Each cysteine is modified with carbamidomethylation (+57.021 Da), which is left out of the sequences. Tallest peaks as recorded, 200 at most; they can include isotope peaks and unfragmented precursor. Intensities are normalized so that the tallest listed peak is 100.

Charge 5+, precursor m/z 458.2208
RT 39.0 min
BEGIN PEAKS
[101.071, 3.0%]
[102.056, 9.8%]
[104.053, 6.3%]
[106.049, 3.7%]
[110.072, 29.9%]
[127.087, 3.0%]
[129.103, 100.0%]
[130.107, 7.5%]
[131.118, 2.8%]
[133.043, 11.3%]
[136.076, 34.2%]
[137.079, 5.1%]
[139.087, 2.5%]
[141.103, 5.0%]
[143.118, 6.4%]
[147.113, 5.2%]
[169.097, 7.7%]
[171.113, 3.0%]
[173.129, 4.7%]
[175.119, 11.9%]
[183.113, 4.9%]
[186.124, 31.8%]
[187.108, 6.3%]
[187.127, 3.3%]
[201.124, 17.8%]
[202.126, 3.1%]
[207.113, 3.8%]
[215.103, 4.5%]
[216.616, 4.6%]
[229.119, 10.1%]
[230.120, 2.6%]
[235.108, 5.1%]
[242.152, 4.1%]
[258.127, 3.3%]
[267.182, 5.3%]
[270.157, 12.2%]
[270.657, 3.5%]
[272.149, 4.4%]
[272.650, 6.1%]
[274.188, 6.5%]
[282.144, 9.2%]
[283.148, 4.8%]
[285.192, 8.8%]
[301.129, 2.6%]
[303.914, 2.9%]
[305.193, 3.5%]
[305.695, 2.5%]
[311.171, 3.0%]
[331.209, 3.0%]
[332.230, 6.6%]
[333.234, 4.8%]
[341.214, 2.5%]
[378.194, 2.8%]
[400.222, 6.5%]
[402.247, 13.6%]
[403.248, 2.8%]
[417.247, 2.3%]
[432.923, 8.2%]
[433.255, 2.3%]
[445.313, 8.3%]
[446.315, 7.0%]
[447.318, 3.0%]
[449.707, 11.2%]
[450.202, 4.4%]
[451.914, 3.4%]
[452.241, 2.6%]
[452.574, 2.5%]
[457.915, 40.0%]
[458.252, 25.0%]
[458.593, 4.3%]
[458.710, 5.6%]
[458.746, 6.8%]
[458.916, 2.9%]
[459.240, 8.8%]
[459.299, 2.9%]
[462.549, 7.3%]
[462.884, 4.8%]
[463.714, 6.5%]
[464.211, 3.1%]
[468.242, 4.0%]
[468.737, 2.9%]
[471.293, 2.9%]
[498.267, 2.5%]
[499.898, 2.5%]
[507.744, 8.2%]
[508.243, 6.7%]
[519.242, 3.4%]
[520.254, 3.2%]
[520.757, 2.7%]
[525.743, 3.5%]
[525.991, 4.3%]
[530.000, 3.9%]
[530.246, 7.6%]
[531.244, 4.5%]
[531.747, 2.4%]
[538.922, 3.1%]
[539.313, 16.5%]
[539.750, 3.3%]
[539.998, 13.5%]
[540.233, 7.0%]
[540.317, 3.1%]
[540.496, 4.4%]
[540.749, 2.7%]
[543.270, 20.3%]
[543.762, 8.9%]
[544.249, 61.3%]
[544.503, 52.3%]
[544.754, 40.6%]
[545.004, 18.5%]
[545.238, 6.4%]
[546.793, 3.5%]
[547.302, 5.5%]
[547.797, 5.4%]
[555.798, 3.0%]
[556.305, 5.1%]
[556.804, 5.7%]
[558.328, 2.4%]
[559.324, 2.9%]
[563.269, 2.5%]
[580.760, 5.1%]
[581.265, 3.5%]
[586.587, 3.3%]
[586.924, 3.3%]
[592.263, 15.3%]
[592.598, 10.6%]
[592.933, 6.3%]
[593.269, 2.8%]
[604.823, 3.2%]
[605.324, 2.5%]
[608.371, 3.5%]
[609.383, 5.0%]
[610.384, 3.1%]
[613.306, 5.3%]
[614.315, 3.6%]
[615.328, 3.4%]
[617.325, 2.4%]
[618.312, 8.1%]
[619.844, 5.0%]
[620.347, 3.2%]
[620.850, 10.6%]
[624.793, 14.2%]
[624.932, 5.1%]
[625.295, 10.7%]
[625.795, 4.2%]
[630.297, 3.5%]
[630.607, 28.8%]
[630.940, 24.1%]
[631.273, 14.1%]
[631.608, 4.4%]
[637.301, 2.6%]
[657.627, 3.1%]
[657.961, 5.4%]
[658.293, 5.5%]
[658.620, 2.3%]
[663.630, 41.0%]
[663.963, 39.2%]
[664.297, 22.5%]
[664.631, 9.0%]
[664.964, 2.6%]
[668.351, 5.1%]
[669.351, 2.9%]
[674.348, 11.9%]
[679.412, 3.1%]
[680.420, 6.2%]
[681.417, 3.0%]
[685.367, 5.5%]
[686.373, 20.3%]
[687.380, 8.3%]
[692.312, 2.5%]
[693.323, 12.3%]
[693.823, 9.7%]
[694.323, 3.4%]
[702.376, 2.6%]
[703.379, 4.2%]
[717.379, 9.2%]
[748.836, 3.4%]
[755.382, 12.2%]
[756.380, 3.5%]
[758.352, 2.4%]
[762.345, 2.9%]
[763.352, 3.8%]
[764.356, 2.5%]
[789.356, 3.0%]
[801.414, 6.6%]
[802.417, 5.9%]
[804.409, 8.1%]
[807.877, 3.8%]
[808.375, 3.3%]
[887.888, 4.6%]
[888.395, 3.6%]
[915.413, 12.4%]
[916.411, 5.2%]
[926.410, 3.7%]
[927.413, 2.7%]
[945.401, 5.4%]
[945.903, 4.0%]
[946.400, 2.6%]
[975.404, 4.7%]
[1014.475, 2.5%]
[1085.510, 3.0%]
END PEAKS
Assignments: imm(Q) (101.07) | imm(E) (102.06) | imm(H) (110.07) | imm(C(cam)) (133.04) | imm(Y) (136.08) | imm(Y) 13C (137.08) | b3-H2O^2+ (141.10) | a2 (143.12) | b2 (171.11) | y1 (175.12) | y4^2+ (270.16) | y4^2+ 13C (270.66) | y2 (274.19) | internal GKV (285.19) | y6^2+ (378.19) | internal GKVD (400.22) | y3 (402.25) | y3 13C (403.25) | y11^3+ (462.55) | y11^3+ 13C (462.88) | y8^2+ (507.74) | y8^2+ 13C (508.24) | b9^2+ (520.25) | b9^2+ 13C (520.76) | y13^3+ (538.92) | y14^3+ (592.26) | y14^3+ 13C (592.60) | y14^3+ 13C2 (592.93) | y14^3+ 13C3 (593.27) | y10^2+ (624.79) | y10^2+ 13C (625.30) | y10^2+ 13C2 (625.80) | y15^3+ (630.61) | y15^3+ 13C (630.94) | y15^3+ 13C2 (631.27) | y15^3+ 13C3 (631.61) | b11^2+ (637.30) | y16^3+ (663.63) | y16^3+ 13C (663.96) | y16^3+ 13C2 (664.30) | y16^3+ 13C3 (664.63) | y5 (668.35) | y5 13C (669.35) | y11^2+ (693.32) | y11^2+ 13C (693.82) | y11^2+ 13C2 (694.32) | y12-NH3^2+ (748.84) | y6 (755.38) | y6 13C (756.38) | y13^2+ (807.88) | y13^2+ 13C (808.38) | y14^2+ (887.89) | y14^2+ 13C (888.40) | y7 (915.41) | y7 13C (916.41) | y15^2+ (945.40) | y15^2+ 13C (945.90) | y15^2+ 13C2 (946.40) | y8 (1014.48) | y9 (1085.51)
Call: IGKVDCTQHYAVCSEHQVR
Probability: 99%
Chemical formula: C95H151N31O31S2
Error: +1.9 ppm
Share of listed intensity explained: 35%
Backbone bonds with an ion: 16 of 18
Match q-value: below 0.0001
From protein: Thioredoxin domain-containing protein 5 (Txndc5, Q91W90)
Organism: Mus musculus
Precursor neutral mass: 2286.068 Da

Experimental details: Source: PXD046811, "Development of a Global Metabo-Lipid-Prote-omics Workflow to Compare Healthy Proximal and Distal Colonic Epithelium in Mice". This sample is of Mus musculus origin. Experimental condition: genotype: wild type; health: healthy. Peptides were produced with trypsin as the protease. The mass spectrometer used was Q Exactive HF-X, with HCD as the fragmentation method.